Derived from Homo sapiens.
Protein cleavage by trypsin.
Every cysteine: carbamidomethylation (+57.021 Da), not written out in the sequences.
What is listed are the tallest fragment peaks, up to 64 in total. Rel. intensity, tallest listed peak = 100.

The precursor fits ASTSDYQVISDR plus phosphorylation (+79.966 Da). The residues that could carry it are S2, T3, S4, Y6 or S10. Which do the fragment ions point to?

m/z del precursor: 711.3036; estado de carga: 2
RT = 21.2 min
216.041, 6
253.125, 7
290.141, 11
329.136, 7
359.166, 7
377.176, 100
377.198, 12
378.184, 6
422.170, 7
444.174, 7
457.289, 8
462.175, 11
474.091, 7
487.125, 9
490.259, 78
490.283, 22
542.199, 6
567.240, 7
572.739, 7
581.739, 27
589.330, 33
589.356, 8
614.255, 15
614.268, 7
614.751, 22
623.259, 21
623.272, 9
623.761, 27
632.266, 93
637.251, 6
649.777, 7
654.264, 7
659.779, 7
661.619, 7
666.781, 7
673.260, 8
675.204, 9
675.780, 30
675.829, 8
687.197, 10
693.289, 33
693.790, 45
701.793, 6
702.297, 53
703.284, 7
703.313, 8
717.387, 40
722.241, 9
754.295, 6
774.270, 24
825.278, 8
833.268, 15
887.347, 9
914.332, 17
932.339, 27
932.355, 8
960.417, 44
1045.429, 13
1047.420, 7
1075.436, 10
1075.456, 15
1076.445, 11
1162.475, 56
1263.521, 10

The modified site is Y6, giving ASTSDY[Phospho]QVISDR. Ion(s) b_5 at 462.175, y_7 at 960.417 and y_8 at 1075.436: match for Y6, no match for S4. It is Y6, and not T3, that fits y_9++ at 581.739, y_7 at 960.417 and y_9 at 1162.475. Looking at y_10++ at 632.266, y_7 at 960.417 and y_9 at 1162.475, the match is with Y6, not with S2.

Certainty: near certain
Marked peaks: 290.141 (y_2), 377.176 (y_3), 490.259 (y_4), 589.330 (y_5), 717.387 (y_6), 960.417 (y_7), 1075.436 (y_8), 1162.475 (y_9), 581.739 (y_9++), 1263.521 (y_10), 632.266 (y_10++), 675.780 (y_11++), 462.175 (b_5), 833.268 (b_7), 932.339 (b_8), 1045.429 (b_9), 359.166 (y_3-H2O), 572.739 (y_9-H2O++), 623.259 (y_10-H2O++), 666.781 (y_11-H2O++), 444.174 (b_5-H2O), 687.197 (b_6-H2O), 914.332 (b_8-H2O), 702.297 (prec-H2O++), 216.041 (immonium Y(ph)), 623.761 (y_10-H2O++ iso1), 1076.445 (y_8 iso1)